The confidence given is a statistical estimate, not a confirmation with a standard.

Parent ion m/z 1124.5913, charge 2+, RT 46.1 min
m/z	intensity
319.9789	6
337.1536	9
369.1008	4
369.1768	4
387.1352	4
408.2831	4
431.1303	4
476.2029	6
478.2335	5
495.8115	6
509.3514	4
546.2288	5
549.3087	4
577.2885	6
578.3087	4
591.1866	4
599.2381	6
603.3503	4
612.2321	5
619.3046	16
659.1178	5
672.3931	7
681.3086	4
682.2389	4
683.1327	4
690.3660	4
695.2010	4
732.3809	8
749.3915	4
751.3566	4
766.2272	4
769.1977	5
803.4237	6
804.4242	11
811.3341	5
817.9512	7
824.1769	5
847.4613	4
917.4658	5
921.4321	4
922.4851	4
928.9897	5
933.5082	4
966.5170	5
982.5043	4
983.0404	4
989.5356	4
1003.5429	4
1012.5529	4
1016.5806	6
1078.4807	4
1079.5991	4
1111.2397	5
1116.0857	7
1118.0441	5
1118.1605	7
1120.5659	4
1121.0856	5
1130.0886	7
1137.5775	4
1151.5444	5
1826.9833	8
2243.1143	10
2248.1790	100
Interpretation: SGGYLVINQTEALVAIDVNSGK
Conf.: strong, 90%
Runners-up: none close
Calculated mass: 2247.1747 Da
Precursor mass error: -2.9 ppm
Matched intensity: 39%
Cleavages seen: 6 of 21
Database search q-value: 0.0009
Protein match: Ribonuclease E (rne, A0A0H3CAR6)
Protein positions: 344-365
Species: Caulobacter vibrioides
Observed mass: 2247.168 Da
Order taken from the database: S1-L5, I7-N8, Q9-V14, D17-K22
Assignments:
mz,ion
2248.1790,parent
619.3046,y6
804.4242,b8
1826.9833,b18-NH3
732.3809,y7
1116.0857,parent-NH3^2+
577.2885,b6
803.4237,y8
478.2335,b5
933.5082,y18-H2O^2+

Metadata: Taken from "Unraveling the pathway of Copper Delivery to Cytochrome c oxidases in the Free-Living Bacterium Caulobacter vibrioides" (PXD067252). Sample source (organism): Caulobacter vibrioides NA1000. Sample conditions: strain: NA1000; material: whole cells. Cleavage enzyme: trypsin. MS/MS acquired on timsTOF Pro.